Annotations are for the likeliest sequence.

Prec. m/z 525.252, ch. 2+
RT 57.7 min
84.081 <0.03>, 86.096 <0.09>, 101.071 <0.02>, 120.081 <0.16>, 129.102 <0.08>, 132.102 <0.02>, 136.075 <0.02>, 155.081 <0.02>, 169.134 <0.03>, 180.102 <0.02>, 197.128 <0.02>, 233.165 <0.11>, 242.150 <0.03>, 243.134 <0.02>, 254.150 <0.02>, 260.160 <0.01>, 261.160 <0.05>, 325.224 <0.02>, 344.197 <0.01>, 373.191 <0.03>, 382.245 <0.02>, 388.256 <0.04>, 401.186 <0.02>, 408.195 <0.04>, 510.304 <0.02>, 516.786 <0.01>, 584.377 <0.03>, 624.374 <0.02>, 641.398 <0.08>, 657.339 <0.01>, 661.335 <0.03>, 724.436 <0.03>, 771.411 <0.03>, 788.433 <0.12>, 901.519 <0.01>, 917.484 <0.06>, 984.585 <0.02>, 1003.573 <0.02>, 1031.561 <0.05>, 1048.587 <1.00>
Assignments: [(101.07, "imm(Q)"), (136.08, "imm(Y)")]
Leading candidate: YQPPPEYGV, probability 55%
Neutral mass: 1048.489 Da
Probably co-isolated: FLM(ox)GPVKQL (2+, m/z 524.80): y1 132.10, y2 260.16, b2 261.16, y3 388.26, b3 408.20, y5 584.38, y6 641.40, b6 661.34, y7 788.43, y8 901.52

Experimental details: Taxon: Homo sapiens. Recorded for this sample: run type: fraction series; strain: SK-N-MC expressing HLA-A*02:01; material: cells; health: Ewing sarcoma; treatment: untreated; extract: HLA class I peptides (bb7.2 immunoprecipitation); fraction: 5. Enzyme field: none; sample not digested. Measured on Orbitrap Fusion.